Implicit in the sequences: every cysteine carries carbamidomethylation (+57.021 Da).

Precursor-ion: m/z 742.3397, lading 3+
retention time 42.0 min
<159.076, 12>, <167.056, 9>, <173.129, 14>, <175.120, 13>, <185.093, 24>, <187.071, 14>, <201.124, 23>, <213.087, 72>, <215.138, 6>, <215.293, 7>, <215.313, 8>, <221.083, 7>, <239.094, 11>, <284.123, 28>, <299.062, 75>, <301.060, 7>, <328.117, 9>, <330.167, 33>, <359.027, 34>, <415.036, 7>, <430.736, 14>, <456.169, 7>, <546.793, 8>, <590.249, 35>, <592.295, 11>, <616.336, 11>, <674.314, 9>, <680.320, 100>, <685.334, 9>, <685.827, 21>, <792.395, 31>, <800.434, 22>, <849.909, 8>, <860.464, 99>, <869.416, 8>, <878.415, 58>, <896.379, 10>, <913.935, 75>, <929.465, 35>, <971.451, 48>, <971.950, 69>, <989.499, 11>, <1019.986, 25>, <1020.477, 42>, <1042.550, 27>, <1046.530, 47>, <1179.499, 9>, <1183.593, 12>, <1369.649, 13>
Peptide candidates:
#1 ADPDAGDTIGEHGEPFAAAVER (99%)
Modifications: none
Calculated monoisotopic mass: 2224.0033 Da
Intensity explained: 70%
Bonds covered: 13 of 21
Protein match: Imidazole glycerol phosphate synthase subunit HisH (hisH, Q0RFU9)
Neutral mass: 2223.997 Da
Fragment assignments:
ion	m/z
y_20 3+	680.32
y_8	860.46
y_18 2+	913.94
int. DP	213.09
y_19 2+ M+1	971.95
y_17 2+	878.42
y_19 2+	971.45
y_10	1046.53
b_12 2+	590.25
int. DTI	330.17
y_15 2+	792.40
b_3	284.12
y_20 2+	1019.99
int. DP-CO	185.09
y_8 2+	430.74
b_2	187.07
y_13	1369.65
y_1	175.12
y_11	1183.59
a_2	159.08
y_6	616.34
y_11 2+	592.30
y_9	989.50
y_13 2+	685.33
b_12	1179.50
int. DPD	328.12
y_17-H2O 2+	869.42
y_16 2+	849.91
int. TI	215.14

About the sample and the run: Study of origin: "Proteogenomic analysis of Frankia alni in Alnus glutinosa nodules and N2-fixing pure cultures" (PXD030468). Species sampled: Frankia alni. Experimental condition: strain: ACN14a. Enzyme: trypsin. Acquisition was done on Q Exactive HF.